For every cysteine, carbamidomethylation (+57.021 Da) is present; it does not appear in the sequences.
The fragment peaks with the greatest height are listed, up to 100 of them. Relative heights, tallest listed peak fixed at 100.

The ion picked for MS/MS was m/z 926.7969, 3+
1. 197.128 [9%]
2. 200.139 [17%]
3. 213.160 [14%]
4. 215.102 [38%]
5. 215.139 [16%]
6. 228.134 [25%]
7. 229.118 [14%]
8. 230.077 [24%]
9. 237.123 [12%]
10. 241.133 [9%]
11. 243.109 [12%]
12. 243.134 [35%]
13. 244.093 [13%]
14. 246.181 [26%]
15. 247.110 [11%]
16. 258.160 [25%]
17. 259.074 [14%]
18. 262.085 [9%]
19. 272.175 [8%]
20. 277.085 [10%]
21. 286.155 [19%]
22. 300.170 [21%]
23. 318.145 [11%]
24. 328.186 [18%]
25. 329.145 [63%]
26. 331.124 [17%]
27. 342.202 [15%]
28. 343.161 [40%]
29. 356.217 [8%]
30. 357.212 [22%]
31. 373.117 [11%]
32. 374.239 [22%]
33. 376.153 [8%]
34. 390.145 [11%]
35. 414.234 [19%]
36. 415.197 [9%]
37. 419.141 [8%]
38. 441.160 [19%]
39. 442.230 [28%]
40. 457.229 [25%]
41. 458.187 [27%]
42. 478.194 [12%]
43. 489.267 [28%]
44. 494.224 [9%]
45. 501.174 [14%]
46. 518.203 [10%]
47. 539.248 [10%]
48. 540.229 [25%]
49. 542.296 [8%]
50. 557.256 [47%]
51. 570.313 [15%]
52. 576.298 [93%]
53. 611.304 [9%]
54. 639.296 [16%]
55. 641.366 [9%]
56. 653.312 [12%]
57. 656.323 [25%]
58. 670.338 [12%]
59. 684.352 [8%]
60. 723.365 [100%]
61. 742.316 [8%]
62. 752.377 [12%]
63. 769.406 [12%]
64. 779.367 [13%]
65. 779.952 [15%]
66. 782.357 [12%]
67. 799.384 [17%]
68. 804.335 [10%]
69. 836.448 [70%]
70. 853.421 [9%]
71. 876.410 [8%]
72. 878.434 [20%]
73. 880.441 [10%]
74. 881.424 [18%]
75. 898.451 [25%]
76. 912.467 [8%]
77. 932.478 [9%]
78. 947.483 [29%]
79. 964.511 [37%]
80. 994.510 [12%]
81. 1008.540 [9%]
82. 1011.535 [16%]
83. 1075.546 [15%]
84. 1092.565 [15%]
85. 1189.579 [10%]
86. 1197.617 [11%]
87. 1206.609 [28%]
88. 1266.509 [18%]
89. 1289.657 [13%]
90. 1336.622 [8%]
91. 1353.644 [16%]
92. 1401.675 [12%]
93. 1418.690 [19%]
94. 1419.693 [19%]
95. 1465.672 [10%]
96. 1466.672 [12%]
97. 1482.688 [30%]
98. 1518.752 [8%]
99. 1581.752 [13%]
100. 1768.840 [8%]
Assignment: VDNLDVLEIWVEM[Oxidation]NQQLFSDQVK
Estimated probability: 0.99
Mods: oxidation on M13; Formula: C123H192N30O41S; Intensity explained: 80%; Bonds covered: 20 of 22; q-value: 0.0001; Source protein: Phenylacetate-coenzyme A ligase (Cthe_0615, A3DD21); Protein's organism: Acetivibrio thermocellus
Assigned peaks: 246.181 is y(2), 374.239 is y(3), 489.267 is y(4), 576.298 is y(5), 723.365 is y(6), 836.448 is y(7), 964.511 is y(8), 1092.565 is y(9), 1206.609 is y(10), 1353.644 is y(11), 1482.688 is y(12), 1581.752 is y(13), 215.102 is b(2), 329.145 is b(3), 442.230 is b(4), 557.256 is b(5), 656.323 is b(6), 769.406 is b(7), 898.451 is b(8), 1011.535 is b(9), 1197.617 is b(10), 357.212 is y(3)-NH3, 947.483 is y(8)-NH3, 1075.546 is y(9)-NH3, 1189.579 is y(10)-NH3, 1336.622 is y(11)-NH3, 1418.690 is y(12)-CH4SO, 1465.672 is y(12)-NH3, 539.248 is b(5)-H2O, 540.229 is b(5)-NH3, 639.296 is b(6)-NH3, 752.377 is b(7)-NH3, 880.441 is b(8)-H2O, 881.424 is b(8)-NH3, 994.510 is b(9)-NH3, 414.234 is a(4), 200.139 is int NL-CO, 213.160 is int VL, 215.139 is int LE-CO, 228.134 is int NL, 229.118 is int LD, 230.077 is int DN, 243.109 is int NQ, 243.134 is int LE, 244.093 is int DQ, 258.160 is int WV-CO, 259.074 is int EM[Oxidation]-H2O, 262.085 is int M[Oxidation]N, 272.175 is int IW-CO, 277.085 is int EM[Oxidation], 286.155 is int WV, 300.170 is int IW, 328.186 is int LDV, 331.124 is int SDQ, 342.202 is int VLE, 343.161 is int DNL, 356.217 is int LEI, 376.153 is int VEM[Oxidation], 390.145 is int M[Oxidation]NQ, 415.197 is int WVE, 457.229 is int DVLE, 458.187 is int DNLD, 478.194 is int FSDQ, 518.203 is int M[Oxidation]NQQ, 542.296 is int LEIW, 1419.693 is y(12)-CH4SO isotope, 1466.672 is y(12)-NH3 isotope

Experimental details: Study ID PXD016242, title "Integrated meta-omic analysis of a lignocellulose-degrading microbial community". The sample: organism: SEM1b microbial consortium (Ruminiclostridium thermocellum, Coprothermobacter proteolyticus, Methanothermobacter thermautotrophicus and others); material: cells from culture; medium: spruce cellulose medium; time: 18 h. For digestion, trypsin was used. Run on Q Exactive, fragmented with HCD.